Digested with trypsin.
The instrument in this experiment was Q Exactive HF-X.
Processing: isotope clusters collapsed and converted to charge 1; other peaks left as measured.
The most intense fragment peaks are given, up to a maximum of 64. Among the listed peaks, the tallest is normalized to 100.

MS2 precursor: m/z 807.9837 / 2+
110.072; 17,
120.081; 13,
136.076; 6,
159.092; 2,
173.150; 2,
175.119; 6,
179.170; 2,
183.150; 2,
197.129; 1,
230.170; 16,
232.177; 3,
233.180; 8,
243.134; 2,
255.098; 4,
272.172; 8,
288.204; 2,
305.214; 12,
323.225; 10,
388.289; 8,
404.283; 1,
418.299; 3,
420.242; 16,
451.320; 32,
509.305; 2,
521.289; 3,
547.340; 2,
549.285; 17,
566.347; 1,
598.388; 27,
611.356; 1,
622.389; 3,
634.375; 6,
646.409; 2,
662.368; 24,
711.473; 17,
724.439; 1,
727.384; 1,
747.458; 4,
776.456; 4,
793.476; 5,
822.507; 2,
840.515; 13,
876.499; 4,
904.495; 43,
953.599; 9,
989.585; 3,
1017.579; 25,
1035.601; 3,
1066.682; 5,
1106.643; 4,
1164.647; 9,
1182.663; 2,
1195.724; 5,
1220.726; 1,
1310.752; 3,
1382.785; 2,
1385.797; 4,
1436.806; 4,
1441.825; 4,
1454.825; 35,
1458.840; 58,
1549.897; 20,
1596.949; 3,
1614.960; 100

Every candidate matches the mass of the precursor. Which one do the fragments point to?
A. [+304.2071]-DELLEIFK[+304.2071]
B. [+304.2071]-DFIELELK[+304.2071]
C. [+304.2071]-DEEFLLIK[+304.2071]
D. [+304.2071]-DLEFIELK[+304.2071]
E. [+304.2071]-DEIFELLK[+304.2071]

It is A, [+304.2071]-DELLEIFK[+304.2071]. b and y ions matched to peaks: 13 for A, 4 for B, 6 for C, 6 for D and 8 for E.

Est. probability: 99%
Peak identities:
| m/z | ion |
|---|---|
| 120.081 | imm. F |
| 243.134 | int(EL) |
| 305.214 | intact tag |
| 420.242 | b1 |
| 451.320 | y1 |
| 521.289 | a2 |
| 549.285 | b2 |
| 598.388 | y2 |
| 634.375 | a3 |
| 662.368 | b3 |
| 711.473 | y3 |
| 822.507 | y4-H2O |
| 840.515 | y4 |
| 876.499 | a5 |
| 904.495 | b5 |
| 953.599 | y5 |
| 989.585 | a6 |
| 1017.579 | b6 |
| 1066.682 | y6 |
| 1164.647 | b7 |
| 1195.724 | y7 |
| 1614.960 | precursor |